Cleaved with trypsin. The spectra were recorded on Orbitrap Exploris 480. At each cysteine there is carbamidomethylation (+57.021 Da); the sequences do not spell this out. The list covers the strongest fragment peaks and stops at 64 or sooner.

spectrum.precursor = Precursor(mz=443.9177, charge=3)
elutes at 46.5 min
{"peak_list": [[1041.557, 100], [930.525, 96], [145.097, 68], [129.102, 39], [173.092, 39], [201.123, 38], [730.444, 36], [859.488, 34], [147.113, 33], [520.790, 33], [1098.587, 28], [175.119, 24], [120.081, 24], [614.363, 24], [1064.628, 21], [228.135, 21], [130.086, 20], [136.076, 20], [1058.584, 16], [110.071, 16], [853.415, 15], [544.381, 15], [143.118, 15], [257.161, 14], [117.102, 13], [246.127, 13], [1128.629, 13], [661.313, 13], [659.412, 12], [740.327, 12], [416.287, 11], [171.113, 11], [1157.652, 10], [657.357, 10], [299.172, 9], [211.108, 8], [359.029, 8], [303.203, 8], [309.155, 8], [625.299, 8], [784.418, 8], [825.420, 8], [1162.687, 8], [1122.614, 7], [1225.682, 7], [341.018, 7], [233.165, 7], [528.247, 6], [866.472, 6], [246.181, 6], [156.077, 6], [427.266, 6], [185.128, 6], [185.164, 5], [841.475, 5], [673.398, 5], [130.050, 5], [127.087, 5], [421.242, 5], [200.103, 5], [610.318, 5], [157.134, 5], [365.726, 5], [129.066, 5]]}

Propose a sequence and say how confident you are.
TAVQAEADKLGVK (99%)

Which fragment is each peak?
- y1, 147.113
- y2, 246.181
- y3, 303.203
- y4, 416.287
- y5, 544.381
- y6, 659.412
- y7, 730.444
- y7^2+, 365.726
- y8, 859.488
- y9, 930.525
- y10, 1058.584
- y11, 1157.652
- b2, 173.092
- y1-H2O, 129.102
- y1-NH3, 130.086
- y8-H2O, 841.475
- y8-H2O^2+, 421.242
- y10-NH3, 1041.557
- y10-H2O^2+, 520.790
- a2, 145.097
- internal AV-CO, 143.118
- internal AV, 171.113
- internal QA, 200.103
- internal VQ, 228.135
- internal AVQ, 299.172

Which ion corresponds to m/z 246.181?
m/z 246.181 is y2: the last 2 residues (VK), charge 1+.

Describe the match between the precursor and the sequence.
Theory gives m/z 443.9173; the error is then +1.0 ppm.

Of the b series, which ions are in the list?
b2.

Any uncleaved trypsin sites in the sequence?
Missed cleavages: 1; C-terminal to K9.